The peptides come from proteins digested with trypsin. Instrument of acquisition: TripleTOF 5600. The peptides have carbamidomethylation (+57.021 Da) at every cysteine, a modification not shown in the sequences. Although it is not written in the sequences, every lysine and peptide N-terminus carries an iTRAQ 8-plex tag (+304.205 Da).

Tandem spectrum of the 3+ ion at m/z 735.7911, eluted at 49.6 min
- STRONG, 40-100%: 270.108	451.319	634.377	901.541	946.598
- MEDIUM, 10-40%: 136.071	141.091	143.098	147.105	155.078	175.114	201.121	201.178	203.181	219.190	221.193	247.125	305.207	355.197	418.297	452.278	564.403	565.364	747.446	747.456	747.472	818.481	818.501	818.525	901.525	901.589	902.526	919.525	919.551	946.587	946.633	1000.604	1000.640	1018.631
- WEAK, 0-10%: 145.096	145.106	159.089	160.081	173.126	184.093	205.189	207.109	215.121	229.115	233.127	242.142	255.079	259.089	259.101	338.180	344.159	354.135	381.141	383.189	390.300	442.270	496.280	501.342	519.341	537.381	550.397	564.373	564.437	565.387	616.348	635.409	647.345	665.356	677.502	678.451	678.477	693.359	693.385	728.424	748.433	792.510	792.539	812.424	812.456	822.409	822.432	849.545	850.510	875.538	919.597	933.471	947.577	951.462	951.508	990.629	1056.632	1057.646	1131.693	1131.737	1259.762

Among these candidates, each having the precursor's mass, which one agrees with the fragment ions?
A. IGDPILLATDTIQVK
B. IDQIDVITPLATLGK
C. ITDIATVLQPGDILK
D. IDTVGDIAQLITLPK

C

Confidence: firm, 99%
Interpreted peaks: 634.377 [b3]; 451.319 [y1]; 270.108 [internal PGD]; 418.297 [b1]; 564.403 [y2]; 818.501 [b5]; 1000.604 [b7-H2O]; 919.551 [b6]; 902.526 [b6-H2O M+1]; 901.525 [b6-H2O]; 946.587 [y6]; 747.456 [b4]; 849.545 [y5]; 496.280 [internal PGDIL]; 1259.762 [b9]; 519.341 [b2]; 390.300 [a1]; 1131.693 [b8]; 1056.632 [y7-H2O]; 501.342 [b2-H2O]; 792.510 [y4]; 442.270 [internal TVLQ]